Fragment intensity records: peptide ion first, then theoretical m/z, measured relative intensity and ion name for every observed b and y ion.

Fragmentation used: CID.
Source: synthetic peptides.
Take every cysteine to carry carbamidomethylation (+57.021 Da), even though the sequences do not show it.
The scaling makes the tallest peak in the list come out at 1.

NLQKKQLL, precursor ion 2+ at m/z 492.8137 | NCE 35
228.134 / 0.06 (b2)
242.648 / 0.02 (b4^2+)
245.186 / 0.06 (y2)
356.193 / 0.06 (b3)
370.724 / 0.14 (b6^2+)
373.245 / 0.01 (y3)
379.250 / 0.07 (y6^2+)
427.266 / 0.17 (b7^2+)
435.792 / 0.50 (y7^2+)
484.288 / 1.00 (b4)
501.340 / 0.04 (y4)
612.383 / 0.06 (b5)
629.434 / 0.09 (y5)
740.441 / 0.14 (b6)
757.493 / 0.11 (y6)
853.525 / 0.03 (b7)

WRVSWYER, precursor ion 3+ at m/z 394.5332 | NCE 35
175.119 / 0.06 (y1)
234.116 / 0.26 (y3^2+)
265.148 / 0.08 (b4^2+)
304.162 / 0.44 (y2)
327.156 / 0.28 (y4^2+)
343.188 / 0.07 (b2)
358.187 / 0.38 (b5^2+)
370.672 / 0.08 (y5^2+)
420.206 / 0.04 (y6^2+)
439.719 / 0.09 (b6^2+)
442.256 / 0.06 (b3)
467.225 / 1.00 (y3)
498.257 / 0.30 (y7^2+)
504.240 / 0.02 (b7^2+)
529.288 / 0.15 (b4)
653.304 / 0.09 (y4)
715.367 / 0.11 (b5)
740.336 / 0.01 (y5)

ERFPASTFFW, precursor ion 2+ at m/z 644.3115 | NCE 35
205.097 / 0.33 (y1)
286.151 / 0.09 (b2)
352.166 / 0.63 (y2)
433.219 / 0.13 (b3)
468.732 / 0.14 (b8^2+)
499.234 / 0.13 (y3)
530.272 / 0.01 (b4)
542.267 / 0.74 (b9^2+)
600.282 / 0.11 (y4)
601.309 / 0.19 (b5)
687.314 / 0.09 (y5)
688.341 / 0.16 (b6)
789.389 / 0.23 (b7)
855.404 / 0.15 (y7)
936.457 / 0.78 (b8)
1002.472 / 0.12 (y8)
1083.526 / 1.00 (b9)

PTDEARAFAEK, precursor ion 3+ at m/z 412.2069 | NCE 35
147.113 / 0.09 (y1)
199.108 / 0.09 (b2)
276.155 / 0.01 (y2)
283.153 / 0.01 (y5^2+)
314.135 / 0.08 (b3)
335.661 / 0.02 (b6^2+)
347.193 / 0.03 (y3)
361.203 / 0.02 (y6^2+)
371.180 / 0.04 (b7^2+)
396.722 / 0.72 (y7^2+)
443.177 / 0.25 (b4)
444.714 / 0.09 (b8^2+)
461.243 / 0.28 (y8^2+)
480.233 / 0.14 (b9^2+)
494.261 / 0.04 (y4)
514.214 / 0.18 (b5)
518.757 / 0.62 (y9^2+)
544.754 / 0.19 (b10^2+)
565.298 / 0.05 (y5)
569.280 / 1.00 (y10^2+)
670.315 / 0.02 (b6)
741.353 / 0.02 (b7)
888.421 / 0.01 (b8)
959.458 / 0.03 (b9)

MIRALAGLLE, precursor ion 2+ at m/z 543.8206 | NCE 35
245.132 / 0.02 (b2)
261.145 / 0.35 (y2)
374.229 / 0.02 (y3)
401.233 / 0.07 (b3)
413.752 / 0.22 (b8^2+)
421.758 / 0.07 (y8^2+)
431.250 / 0.10 (y4)
470.294 / 0.81 (b9^2+)
472.270 / 0.02 (b4)
478.300 / 0.07 (y9^2+)
502.287 / 0.10 (y5)
585.354 / 0.13 (b5)
615.371 / 0.01 (y6)
656.391 / 0.19 (b6)
686.408 / 0.05 (y7)
713.413 / 0.07 (b7)
826.497 / 1.00 (b8)
842.509 / 0.09 (y8)
939.581 / 0.35 (b9)
955.594 / 0.03 (y9)

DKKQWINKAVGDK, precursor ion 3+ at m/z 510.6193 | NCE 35
209.618 / 0.07 (y4^2+)
244.129 / 0.07 (b2)
319.161 / 0.14 (y3)
366.206 / 0.14 (y7^2+)
400.227 / 0.07 (b6^2+)
418.230 / 0.21 (y4)
422.748 / 0.07 (y8^2+)
457.248 / 0.07 (b7^2+)
489.267 / 0.79 (y5)
521.296 / 0.07 (b8^2+)
556.814 / 0.14 (b9^2+)
579.817 / 0.43 (y10^2+)
606.348 / 0.21 (b10^2+)
617.362 / 0.21 (y6)
634.859 / 0.50 (b11^2+)
643.864 / 1.00 (y11^2+)
686.362 / 0.07 (b5)
692.373 / 0.64 (b12^2+)
731.405 / 0.36 (y7)
799.446 / 0.07 (b6)

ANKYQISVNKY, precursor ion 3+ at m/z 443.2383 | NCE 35
182.081 / 0.04 (y1)
186.087 / 0.06 (b2)
262.147 / 0.04 (y4^2+)
303.156 / 0.15 (b5^2+)
305.663 / 0.19 (y5^2+)
310.176 / 0.03 (y2)
314.182 / 0.03 (b3)
359.698 / 0.45 (b6^2+)
362.205 / 0.10 (y6^2+)
403.214 / 0.21 (b7^2+)
424.219 / 0.56 (y3)
426.235 / 0.17 (y7^2+)
452.748 / 0.03 (b8^2+)
477.246 / 0.03 (b4)
507.766 / 0.07 (y8^2+)
509.769 / 0.02 (b9^2+)
523.287 / 0.47 (y4)
571.814 / 0.32 (y9^2+)
573.817 / 0.06 (b10^2+)
605.304 / 0.29 (b5)
610.320 / 1.00 (y5)
628.835 / 0.39 (y10^2+)
718.388 / 0.12 (b6)
723.404 / 0.13 (y6)
805.420 / 0.02 (b7)

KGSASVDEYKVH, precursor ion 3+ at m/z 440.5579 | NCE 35
156.077 / 0.17 (y1)
186.124 / 0.01 (b2)
216.116 / 0.02 (b5^2+)
255.145 / 0.07 (y2)
265.650 / 0.02 (b6^2+)
273.655 / 0.22 (y4^2+)
323.164 / 0.02 (b7^2+)
338.177 / 0.09 (y5^2+)
344.193 / 0.04 (b4)
383.240 / 0.22 (y3)
387.685 / 0.05 (b8^2+)
395.690 / 0.21 (y6^2+)
431.225 / 0.33 (b5)
445.224 / 0.02 (y7^2+)
469.217 / 0.05 (b9^2+)
488.740 / 0.09 (y8^2+)
524.259 / 0.09 (y9^2+)
530.293 / 0.15 (b6)
533.264 / 0.04 (b10^2+)
546.303 / 0.26 (y4)
567.775 / 0.13 (y10^2+)
582.798 / 0.12 (b11^2+)
596.286 / 1.00 (y11^2+)
645.320 / 0.15 (b7)
675.346 / 0.11 (y5)
774.363 / 0.08 (b8)
790.373 / 0.16 (y6)
889.441 / 0.01 (y7)
937.426 / 0.03 (b9)
1065.521 / 0.01 (b10)

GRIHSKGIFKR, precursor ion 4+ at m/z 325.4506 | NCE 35
175.119 / 0.54 (y1)
214.130 / 0.15 (b2)
225.645 / 0.50 (y3^2+)
232.640 / 0.58 (b4^2+)
246.145 / 1.00 (b7^3+)
250.166 / 0.19 (y6^3+)
276.156 / 0.12 (b5^2+)
279.176 / 0.42 (y7^3+)
282.187 / 0.12 (y4^2+)
303.214 / 0.96 (y2)
310.698 / 0.38 (y5^2+)
324.863 / 0.08 (y8^3+)
362.557 / 0.15 (y9^3+)
368.714 / 0.12 (b7^2+)
374.745 / 0.19 (y6^2+)
375.561 / 0.19 (b10^3+)
418.261 / 0.73 (y7^2+)
425.256 / 0.23 (b8^2+)
450.282 / 0.50 (y3)
464.273 / 0.15 (b4)
486.791 / 0.04 (y8^2+)
498.791 / 0.19 (b9^2+)
563.366 / 0.08 (y4)
620.388 / 0.19 (y5)
621.383 / 0.08 (y10^2+)

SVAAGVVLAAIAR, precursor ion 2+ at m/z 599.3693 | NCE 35
175.119 / 0.02 (y1)
187.108 / 0.05 (b2)
246.156 / 0.25 (y2)
258.145 / 0.10 (b3)
329.182 / 0.12 (b4)
357.237 / 0.03 (y7^2+)
359.240 / 0.51 (y3)
386.203 / 0.06 (b5)
430.277 / 1.00 (y4)
435.282 / 0.02 (y9^2+)
470.801 / 0.04 (y10^2+)
485.272 / 0.42 (b6)
501.314 / 0.92 (y5)
506.319 / 0.41 (y11^2+)
584.340 / 0.43 (b7)
614.398 / 0.62 (y6)
697.424 / 0.41 (b8)
713.467 / 0.95 (y7)
768.461 / 0.91 (b9)
812.535 / 0.20 (y8)
839.499 / 0.31 (b10)
869.557 / 0.39 (y9)
940.594 / 0.17 (y10)
952.583 / 0.24 (b11)
1011.631 / 0.23 (y11)
1023.620 / 0.11 (b12)

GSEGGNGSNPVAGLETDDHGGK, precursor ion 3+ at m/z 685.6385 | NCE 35
274.103 / 0.02 (b3)
331.125 / 0.02 (b4)
388.146 / 0.02 (b5)
398.215 / 0.03 (y4)
429.683 / 0.02 (y8^2+)
486.225 / 0.03 (y9^2+)
502.189 / 0.03 (b6)
513.242 / 0.01 (y5)
550.254 / 0.04 (y11^2+)
628.269 / 0.04 (y6)
646.243 / 0.02 (b8)
648.315 / 0.15 (y13^2+)
705.336 / 0.08 (y14^2+)
729.316 / 0.03 (y7)
748.852 / 0.22 (y15^2+)
760.286 / 0.01 (b9)
777.363 / 1.00 (y16^2+)
834.385 / 0.34 (y17^2+)
858.359 / 0.04 (y8)
862.895 / 0.40 (y18^2+)
891.406 / 0.88 (y19^2+)
956.407 / 0.06 (b11)
1027.444 / 0.01 (b12)
1028.464 / 0.04 (y10)
1099.501 / 0.03 (y11)